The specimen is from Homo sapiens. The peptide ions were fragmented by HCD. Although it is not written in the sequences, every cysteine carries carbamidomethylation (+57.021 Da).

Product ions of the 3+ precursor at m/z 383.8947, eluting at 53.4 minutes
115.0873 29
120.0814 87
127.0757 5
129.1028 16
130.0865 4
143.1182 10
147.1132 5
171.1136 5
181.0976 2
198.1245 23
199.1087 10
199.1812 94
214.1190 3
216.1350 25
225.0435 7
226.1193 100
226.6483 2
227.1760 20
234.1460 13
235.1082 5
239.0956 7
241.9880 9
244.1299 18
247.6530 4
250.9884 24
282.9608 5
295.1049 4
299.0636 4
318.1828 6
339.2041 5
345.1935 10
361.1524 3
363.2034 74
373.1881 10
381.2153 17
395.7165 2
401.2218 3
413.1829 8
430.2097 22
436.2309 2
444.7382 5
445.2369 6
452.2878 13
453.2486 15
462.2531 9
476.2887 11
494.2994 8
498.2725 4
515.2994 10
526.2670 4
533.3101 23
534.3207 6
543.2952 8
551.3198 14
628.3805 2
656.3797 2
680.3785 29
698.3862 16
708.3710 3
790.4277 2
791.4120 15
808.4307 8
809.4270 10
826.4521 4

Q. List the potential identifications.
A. LIPQFGLFSK
P(correct): 0.99

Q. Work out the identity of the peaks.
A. 120.0814 Imm-F, 129.1028 y1-H2O, 130.0865 y1-NH3, 143.1182 int. GL-CO, 147.1132 y1, 171.1136 int. GL, 198.1245 int. PQ-CO, 199.1812 a2, 216.1350 y2-H2O, 226.1193 int. PQ, 227.1760 b2, 234.1460 y2, 235.1082 int. FS, 247.6530 y4^2, 318.1828 int. FGL, 339.2041 int. IPQ, 363.2034 y3-H2O, 373.1881 int. PQF, 381.2153 y3, 430.2097 int. PQFG, 452.2878 b4, 453.2486 y8-H2O^2, 462.2531 y8^2, 476.2887 y4-H2O, 494.2994 y4, 533.3101 y5-H2O, 543.2952 int. PQFGL, 551.3198 y5, 628.3805 a6, 656.3797 b6, 680.3785 y6-H2O, 698.3862 y6, 808.4307 y7-H2O, 809.4270 y7-NH3, 826.4521 y7

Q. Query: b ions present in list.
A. b2, b4 and b6.

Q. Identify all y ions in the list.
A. y1, y2, y3, y4, y5, y6, y7 and y8.

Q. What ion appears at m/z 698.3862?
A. It is y6 at m/z 698.3862: the last 6 residues (FGLFSK), charge 1+.